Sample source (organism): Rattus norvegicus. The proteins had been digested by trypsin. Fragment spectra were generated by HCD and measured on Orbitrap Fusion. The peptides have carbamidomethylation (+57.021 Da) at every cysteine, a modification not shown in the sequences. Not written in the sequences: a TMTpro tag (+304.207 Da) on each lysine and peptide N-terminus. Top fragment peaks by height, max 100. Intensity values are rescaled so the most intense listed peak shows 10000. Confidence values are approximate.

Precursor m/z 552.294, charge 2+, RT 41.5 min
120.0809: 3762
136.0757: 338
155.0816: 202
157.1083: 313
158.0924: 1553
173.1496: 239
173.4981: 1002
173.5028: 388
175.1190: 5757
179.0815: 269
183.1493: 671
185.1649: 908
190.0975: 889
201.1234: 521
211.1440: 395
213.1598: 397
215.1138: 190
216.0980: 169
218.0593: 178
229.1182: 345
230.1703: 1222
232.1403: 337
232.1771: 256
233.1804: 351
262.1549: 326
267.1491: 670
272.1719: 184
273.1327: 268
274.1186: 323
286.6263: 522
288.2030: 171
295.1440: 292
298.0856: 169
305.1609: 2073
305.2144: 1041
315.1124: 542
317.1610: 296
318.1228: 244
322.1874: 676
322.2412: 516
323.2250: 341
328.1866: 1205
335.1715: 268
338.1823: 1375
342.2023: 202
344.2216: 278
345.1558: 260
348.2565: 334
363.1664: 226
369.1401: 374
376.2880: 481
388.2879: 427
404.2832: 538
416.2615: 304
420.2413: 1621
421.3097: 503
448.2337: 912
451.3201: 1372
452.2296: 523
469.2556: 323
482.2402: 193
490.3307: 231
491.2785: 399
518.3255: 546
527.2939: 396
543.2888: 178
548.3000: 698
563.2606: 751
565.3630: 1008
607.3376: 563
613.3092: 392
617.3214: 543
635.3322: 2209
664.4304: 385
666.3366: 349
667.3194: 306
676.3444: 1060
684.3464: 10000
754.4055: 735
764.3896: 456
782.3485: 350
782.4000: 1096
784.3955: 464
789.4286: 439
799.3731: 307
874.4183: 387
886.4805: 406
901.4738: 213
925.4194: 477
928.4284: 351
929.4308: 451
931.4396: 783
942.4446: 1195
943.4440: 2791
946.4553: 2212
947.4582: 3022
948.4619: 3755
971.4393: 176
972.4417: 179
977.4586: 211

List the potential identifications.
DAGSFFR
Confidence: 0.99
Could also be: nothing close

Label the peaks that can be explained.
684.3464 is y6, 175.1190 is y1, 120.0809 is F immonium, 635.3322 is b4, 305.1609 is y2-NH3, 420.2413 is b1, 158.0924 is y1-NH3, 782.4000 is b5, 305.2144 is whole tag, 754.4055 is a5, 548.3000 is b3, 322.1874 is y2, 267.1491 is int(FF-CO), 607.3376 is a4, 617.3214 is b4-H2O, 452.2296 is y3-NH3, 764.3896 is b5-H2O, 491.2785 is b2, 613.3092 is y5, 666.3366 is y6-H2O, 469.2556 is y3, 157.1083 is y1-H2O, 667.3194 is y6-NH3, 295.1440 is int(FF), 363.1664 is int(AGSF), 543.2888 is parent-H2O^2, 216.0980 is int(AGS)

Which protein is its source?
AarF domain-containing protein kinase 1 (Adck1, A0A8I5Y874), residues 472 to 478.

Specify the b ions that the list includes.
b1, b2, b3, b4 and b5.

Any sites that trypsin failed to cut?
Missed sites: 0.

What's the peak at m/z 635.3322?
The ion b4 accounts for m/z 635.3322: the first 4 residues (DAGS), charge 1+.